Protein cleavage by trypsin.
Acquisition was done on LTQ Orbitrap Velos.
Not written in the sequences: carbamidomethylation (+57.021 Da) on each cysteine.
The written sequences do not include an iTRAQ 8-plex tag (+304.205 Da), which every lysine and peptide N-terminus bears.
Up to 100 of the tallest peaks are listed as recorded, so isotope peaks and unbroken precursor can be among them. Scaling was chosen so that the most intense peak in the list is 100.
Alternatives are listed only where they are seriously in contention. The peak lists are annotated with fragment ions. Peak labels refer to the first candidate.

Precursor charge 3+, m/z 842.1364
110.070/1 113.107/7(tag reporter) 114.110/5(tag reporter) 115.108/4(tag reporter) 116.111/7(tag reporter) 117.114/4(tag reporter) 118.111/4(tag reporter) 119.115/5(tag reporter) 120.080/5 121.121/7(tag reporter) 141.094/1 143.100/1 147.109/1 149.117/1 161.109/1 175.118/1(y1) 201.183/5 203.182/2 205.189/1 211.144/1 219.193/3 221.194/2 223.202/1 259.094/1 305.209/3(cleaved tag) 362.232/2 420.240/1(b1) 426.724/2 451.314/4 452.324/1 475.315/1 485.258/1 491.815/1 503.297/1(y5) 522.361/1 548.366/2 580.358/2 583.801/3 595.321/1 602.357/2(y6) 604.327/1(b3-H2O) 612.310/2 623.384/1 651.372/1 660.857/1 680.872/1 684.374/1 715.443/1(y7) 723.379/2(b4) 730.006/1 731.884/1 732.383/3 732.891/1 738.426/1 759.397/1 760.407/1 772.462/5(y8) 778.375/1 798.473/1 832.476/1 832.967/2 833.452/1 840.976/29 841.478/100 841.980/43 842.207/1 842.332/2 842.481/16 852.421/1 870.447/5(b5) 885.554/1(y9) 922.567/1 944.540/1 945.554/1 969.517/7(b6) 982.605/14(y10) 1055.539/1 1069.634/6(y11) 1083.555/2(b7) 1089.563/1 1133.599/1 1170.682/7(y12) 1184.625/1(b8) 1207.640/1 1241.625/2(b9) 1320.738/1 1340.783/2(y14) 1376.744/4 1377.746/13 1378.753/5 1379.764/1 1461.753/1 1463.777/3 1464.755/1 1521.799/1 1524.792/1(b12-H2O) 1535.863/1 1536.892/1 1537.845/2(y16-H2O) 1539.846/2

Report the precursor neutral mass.
First m/z − 1.00728, then × 3: 2523.387 Da.

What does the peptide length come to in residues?
A total of 22 residues.

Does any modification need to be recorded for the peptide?
No modifications to list.

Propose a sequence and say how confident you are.
DTTTFVNTGLTSPIGIVTGGLR (high, 99%)

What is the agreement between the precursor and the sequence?
The error is +0.9 ppm, given a calculated m/z of 842.1357.

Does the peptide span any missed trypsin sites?
Count: 0.